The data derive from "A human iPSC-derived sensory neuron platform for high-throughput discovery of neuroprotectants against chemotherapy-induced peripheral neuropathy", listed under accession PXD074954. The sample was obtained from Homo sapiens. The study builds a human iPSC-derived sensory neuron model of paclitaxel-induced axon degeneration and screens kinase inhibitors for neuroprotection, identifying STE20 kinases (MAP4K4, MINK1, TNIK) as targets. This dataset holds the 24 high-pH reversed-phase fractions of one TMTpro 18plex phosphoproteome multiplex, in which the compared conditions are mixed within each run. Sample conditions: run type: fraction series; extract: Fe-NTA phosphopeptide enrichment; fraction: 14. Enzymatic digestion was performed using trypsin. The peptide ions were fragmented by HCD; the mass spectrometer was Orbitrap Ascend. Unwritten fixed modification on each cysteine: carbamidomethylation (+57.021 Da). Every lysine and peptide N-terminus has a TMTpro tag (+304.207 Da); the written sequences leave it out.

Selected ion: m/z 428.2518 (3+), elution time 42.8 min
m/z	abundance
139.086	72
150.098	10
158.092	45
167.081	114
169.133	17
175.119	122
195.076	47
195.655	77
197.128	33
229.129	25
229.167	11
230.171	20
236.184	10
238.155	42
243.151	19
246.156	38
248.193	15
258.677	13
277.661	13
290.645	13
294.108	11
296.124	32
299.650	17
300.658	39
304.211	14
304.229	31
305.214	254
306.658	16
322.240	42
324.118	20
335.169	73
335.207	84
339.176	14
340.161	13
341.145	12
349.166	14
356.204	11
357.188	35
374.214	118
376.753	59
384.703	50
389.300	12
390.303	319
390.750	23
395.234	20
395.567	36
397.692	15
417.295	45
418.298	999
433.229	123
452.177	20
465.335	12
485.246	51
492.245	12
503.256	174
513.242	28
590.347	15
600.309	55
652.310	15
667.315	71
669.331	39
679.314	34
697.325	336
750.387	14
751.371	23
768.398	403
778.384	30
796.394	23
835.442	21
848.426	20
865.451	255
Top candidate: IPVS(-18.01)PEQAR, 0.90
Molecular formula: C51[13C]7H96N14[15N]2O16
Calculated mass: 1281.7366 Da
Share of listed intensity explained: 72%
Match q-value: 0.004
From protein: Actin-related protein 8 (ACTR8, Q9H981)
Organism: Homo sapiens
Measured neutral mass: 1281.734 Da
Residues the ladder does not order: none
Identified fragments:
418.298  b1
768.398  y7
390.303  a1
865.451  y8
305.214  cleaved tag
503.256  y4
433.229  y8^2
175.119  y1
374.214  y3
167.081  int(S(-18.01)P)
335.169  y6^2
139.086  int(S(-18.01)P-CO)
600.309  y5
485.246  y4-H2O
384.703  y7^2
158.092  y1-NH3
669.331  y6
300.658  y5^2
246.156  y2
357.188  y3-NH3
197.128  int(PV)
296.124  int(S(-18.01)PE)
229.129  y2-NH3
751.371  y7-NH3
848.426  y8-NH3
169.133  int(PV-CO)
652.310  y6-NH3
750.387  y7-H2O
492.245  int(PVS(-18.01)PE)
356.204  y3-H2O